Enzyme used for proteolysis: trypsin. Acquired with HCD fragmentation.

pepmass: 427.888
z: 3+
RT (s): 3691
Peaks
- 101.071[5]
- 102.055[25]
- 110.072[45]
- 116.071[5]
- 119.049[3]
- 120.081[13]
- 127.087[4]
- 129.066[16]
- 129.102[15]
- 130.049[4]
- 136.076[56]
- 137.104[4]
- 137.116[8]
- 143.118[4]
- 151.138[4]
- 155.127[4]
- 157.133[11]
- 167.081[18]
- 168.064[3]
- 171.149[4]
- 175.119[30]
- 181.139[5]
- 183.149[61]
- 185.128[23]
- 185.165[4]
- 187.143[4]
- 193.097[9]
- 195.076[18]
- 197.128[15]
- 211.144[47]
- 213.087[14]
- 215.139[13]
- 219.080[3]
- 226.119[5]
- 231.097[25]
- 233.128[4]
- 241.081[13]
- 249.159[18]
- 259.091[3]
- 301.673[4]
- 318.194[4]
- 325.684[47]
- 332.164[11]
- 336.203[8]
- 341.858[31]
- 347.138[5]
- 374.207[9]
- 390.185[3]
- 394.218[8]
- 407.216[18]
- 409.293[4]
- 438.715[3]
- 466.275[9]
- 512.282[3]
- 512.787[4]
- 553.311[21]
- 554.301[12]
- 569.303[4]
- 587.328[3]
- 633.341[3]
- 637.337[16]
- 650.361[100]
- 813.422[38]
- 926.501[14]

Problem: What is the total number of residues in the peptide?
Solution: 10 residues long.

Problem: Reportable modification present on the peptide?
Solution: No.

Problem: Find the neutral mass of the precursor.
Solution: Multiplying (m/z − 1.00728) by 3 gives a neutral mass of 1280.642 Da.

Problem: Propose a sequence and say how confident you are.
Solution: EEPLYPSYKR
ID confidence: high

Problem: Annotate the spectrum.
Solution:
mz,ion
650.361,y5
183.149,internal-PL-CO
136.076,imm(Y)
211.144,internal-PL
325.684,y5++
813.422,y6
341.858,y8+++
175.119,y1
231.097,a2
102.055,a1
553.311,y4
407.216,y6++
926.501,y7
241.081,b2-H2O
374.207,internal-PLY
466.275,y3
512.787,y8++ 13C
512.282,y8++
259.091,b2
633.341,y5-NH3